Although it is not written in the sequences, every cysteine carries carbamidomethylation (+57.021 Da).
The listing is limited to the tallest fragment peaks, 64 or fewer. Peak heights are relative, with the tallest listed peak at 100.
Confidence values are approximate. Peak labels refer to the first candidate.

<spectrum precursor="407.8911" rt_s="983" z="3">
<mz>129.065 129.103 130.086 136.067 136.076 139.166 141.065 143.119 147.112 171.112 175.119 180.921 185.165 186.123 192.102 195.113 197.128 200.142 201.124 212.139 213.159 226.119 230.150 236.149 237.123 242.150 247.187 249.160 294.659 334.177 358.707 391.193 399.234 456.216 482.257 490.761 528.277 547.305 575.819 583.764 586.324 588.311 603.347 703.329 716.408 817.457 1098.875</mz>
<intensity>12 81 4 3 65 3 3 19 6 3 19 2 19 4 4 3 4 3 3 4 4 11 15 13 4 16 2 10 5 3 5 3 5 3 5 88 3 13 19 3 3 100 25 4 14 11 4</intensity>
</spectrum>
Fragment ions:
175.119  y1+ +R
588.311  y5+
294.659  y5++
716.408  y6+ +K
358.707  y6++
817.457  y7+ +T
490.761  y8++ +Y
547.305  y9++ +L
575.819  y10++ +G
129.065  b2+ +AG
242.150  b3+ +L
143.119  internal-GL-CO
171.112  internal-GL
212.139  internal-TK-H2O
226.119  internal-PQ
230.150  internal-TK
334.177  internal-GLY
136.076  imm Y
Putative peptide: AGLYTKPQTSR, almost certain
Modified residues: none
Matched intensity: 64%
Bond coverage: 7 of 10
Protein: Small ribosomal subunit protein eS24 (rps24, Q75K27)
Location: 96-106
Observed mass: 1220.651 Da

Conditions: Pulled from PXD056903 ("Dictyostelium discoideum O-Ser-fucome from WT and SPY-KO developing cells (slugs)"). Source species: Dictyostelium discoideum. Anti-FOS antibody bead immunoprecipitation from CHAPS lysate, elution with methylfucoside in urea, reduction, alkylation, LysC/trypsin digestion, C18 cleanup; nanoLC 75 min gradient, Q Exactive Plus, stepped HCD, top 20. Proteolysis: trypsin. Fragmentation: HCD; instrument: Q Exactive Plus.